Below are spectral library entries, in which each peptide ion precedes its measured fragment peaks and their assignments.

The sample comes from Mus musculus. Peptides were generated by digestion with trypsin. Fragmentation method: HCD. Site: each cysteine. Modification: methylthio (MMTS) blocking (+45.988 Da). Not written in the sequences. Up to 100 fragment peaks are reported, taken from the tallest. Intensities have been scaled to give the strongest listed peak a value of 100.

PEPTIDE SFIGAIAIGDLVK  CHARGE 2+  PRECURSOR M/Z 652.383
101.071: 7%;
102.056: 9%;
110.072: 5%;
120.081: 54% [immonium F];
129.103: 10% [y1-H2O];
130.086: 17% [y1-NH3];
136.076: 28%;
137.586: 4%;
143.118: 14% [int. IG-CO];
147.113: 33% [y1];
169.134: 8%;
171.113: 18% [int. IG];
175.118: 5%;
181.815: 4%;
184.868: 4%;
187.145: 6%;
197.129: 6%;
201.087: 5%;
207.113: 100% [a2];
209.413: 4%;
215.139: 5%;
217.134: 17%;
233.165: 4%;
235.108: 89% [b2];
242.150: 25% [int. IGA];
245.129: 16%;
246.181: 5% [y2];
260.198: 8%;
261.125: 7%;
278.063: 6%;
282.392: 4%;
283.324: 4%;
303.286: 26%;
303.309: 32%;
313.186: 5% [int. GAIA];
331.169: 5%;
334.231: 4%;
337.903: 4%;
345.157: 8%;
348.193: 4% [b3];
359.266: 7% [y3];
363.167: 4%;
394.125: 6%;
405.214: 4% [b4];
408.194: 10%;
434.189: 5%;
458.239: 8% [b5-H2O];
476.250: 16% [b5];
506.962: 4%;
531.313: 26% [y5];
544.313: 5%;
570.268: 4%;
588.284: 6%;
588.790: 6%;
594.279: 6%;
597.250: 7%;
619.275: 5%;
644.399: 25% [y6];
646.356: 4%;
715.435: 53% [y7];
731.349: 8%;
731.851: 17%;
743.239: 5%;
763.320: 5%;
776.391: 7%;
805.845: 9%;
806.349: 15%;
828.520: 37% [y8];
879.387: 8%;
879.882: 18%;
899.557: 17% [y9];
925.459: 5%;
956.578: 94% [y10];
1069.663: 23% [y11];
1300.248: 5%
Match confidence: secure

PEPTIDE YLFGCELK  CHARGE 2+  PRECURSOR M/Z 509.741
147.113: 7% [y1];
157.133: 2%;
159.092: 5%;
175.119: 3%;
178.224: 8%;
185.128: 1%;
188.071: 11%;
205.097: 8% [int. FG];
207.025: 1% [int. GC];
233.164: 2%;
243.134: 2% [int. EL];
249.160: 84% [a2];
251.149: 1%;
260.197: 10% [y2];
277.155: 23% [b2];
279.046: 3% [int. CE];
288.202: 1%;
294.182: 1%;
298.212: 1%;
316.129: 1%;
322.099: 3%;
329.146: 2%;
336.068: 6% [int. GCE];
354.094: 2% [int. FGC];
354.167: 1%;
356.123: 2%;
371.229: 2% [y3-H2O];
371.667: 2% [y6(2+)];
389.239: 3% [y3];
397.281: 2%;
449.154: 6% [int. GCEL];
455.143: 3%;
456.293: 3%;
483.137: 11% [int. FGCE];
491.150: 3%;
500.356: 1%;
501.286: 14%;
536.307: 5%;
538.236: 4% [y4];
568.225: 6%;
572.210: 1%;
595.258: 24% [y5];
596.214: 5%;
649.393: 4%;
657.297: 3%;
662.352: 1%;
685.291: 3%;
708.386: 1%;
742.326: 100% [y6];
742.405: 1%;
762.477: 3%;
786.337: 5%;
814.334: 10%;
833.379: 4%;
855.408: 20% [y7];
905.388: 1%;
914.361: 2%
Match confidence: secure

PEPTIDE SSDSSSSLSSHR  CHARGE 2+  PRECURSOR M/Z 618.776
140.582: 2%;
142.495: 2%;
147.077: 17% [a2];
152.279: 2%;
157.061: 12% [b2-H2O];
158.964: 10%;
161.205: 3%;
164.920: 6%;
175.071: 29% [b2];
175.119: 22% [y1];
178.221: 6%;
178.231: 13%;
203.067: 13% [int. SD];
225.099: 12% [int. SH];
244.166: 3%;
244.384: 3%;
258.109: 6%;
262.152: 4%;
268.145: 3%;
272.088: 30% [b3-H2O];
290.099: 26% [b3];
294.411: 3%;
302.925: 3%;
312.177: 5% [y2];
332.108: 4%;
341.111: 6%;
349.184: 17%;
359.121: 14% [b4-H2O];
359.193: 3%;
377.133: 11% [b4];
388.118: 16%;
399.209: 20% [y3];
405.144: 4%;
411.115: 4%;
419.141: 3%;
428.142: 6%;
430.717: 11% [y8(2+)];
446.155: 11% [b5-H2O];
453.184: 18%;
456.222: 5%;
459.479: 3%;
465.227: 5% [y9-H2O(2+)];
473.212: 10%;
474.233: 17% [y9(2+)];
477.242: 26%;
486.242: 56% [y4];
486.275: 3%;
487.193: 10%;
490.731: 3%;
499.743: 4%;
513.733: 3%;
520.751: 8%;
522.739: 4% [y10-H2O(2+)];
531.742: 18% [y10(2+)];
533.189: 5% [b6-H2O];
555.326: 38%;
566.256: 9% [y11-H2O(2+)];
569.823: 4%;
575.265: 11% [y11(2+)];
576.311: 27%;
578.273: 48%;
586.795: 13%;
587.288: 14%;
599.325: 26% [y5];
600.765: 16%;
609.774: 15% [prec-H2O(2+)];
610.271: 100%;
610.846: 4%;
645.223: 13%;
686.358: 45% [y6];
705.353: 18%;
764.681: 3%;
773.390: 66% [y7];
773.462: 4%;
816.390: 4%;
833.412: 26%;
842.423: 4%;
860.421: 60% [y8];
898.374: 4%;
911.431: 4%;
916.453: 16%;
947.454: 49% [y9];
980.451: 14%;
994.456: 15%;
1045.475: 4%;
1062.482: 37% [y10]
Match confidence: secure

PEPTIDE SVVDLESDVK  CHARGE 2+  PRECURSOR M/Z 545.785
143.118: 1%;
145.097: 2%;
147.113: 5% [y1];
159.113: 85% [a2];
169.097: 2% [b2-H2O];
171.149: 1%;
173.092: 20%;
175.119: 2%;
178.226: 2%;
187.108: 53% [b2];
187.144: 2%;
197.129: 2%;
201.123: 2% [int. DL-CO];
203.139: 4%;
215.103: 6% [int. VD];
215.139: 10% [int. LE-CO];
225.123: 2% [int. LE-H2O];
229.119: 2% [int. DL];
241.155: 2%;
243.134: 10% [int. LE];
245.129: 1%;
246.181: 10% [y2];
251.150: 5%;
274.188: 1%;
286.176: 6% [b3];
288.203: 2%;
296.161: 2%;
298.176: 2%;
302.135: 1% [int. SDV];
304.187: 17%;
308.160: 7%;
314.171: 2% [int. VVD];
326.171: 19%;
327.167: 1%;
328.188: 2% [int. VDL];
332.107: 1% [int. ESD];
341.218: 1%;
344.182: 10% [y3-NH3];
345.687: 1% [y6(2+)];
351.203: 4%;
358.159: 1% [int. DLE];
361.207: 3% [y3];
364.234: 3%;
369.213: 3%;
379.198: 8%;
387.223: 1%;
397.208: 17%;
401.203: 3% [b4];
403.199: 1% [y7(2+)];
415.219: 6%;
429.211: 3%;
445.193: 2% [int. DLES];
448.240: 11% [y4];
452.735: 3% [y8(2+)];
456.226: 2%;
457.229: 2% [int. VDLE];
495.752: 1%;
510.293: 1%;
526.253: 1%;
528.301: 1%;
535.260: 1%;
542.209: 1%;
559.273: 1% [y5-H2O];
560.220: 2%;
577.283: 14% [y5];
602.327: 1%;
641.278: 2%;
659.288: 8%;
690.367: 26% [y6];
715.410: 1%;
726.377: 7%;
758.356: 2%;
787.386: 2% [y7-H2O];
805.393: 59% [y7];
821.412: 2%;
831.418: 2%;
839.467: 2%;
843.473: 2%;
875.452: 1%;
886.453: 2% [y8-H2O];
904.462: 100% [y8]
Match confidence: secure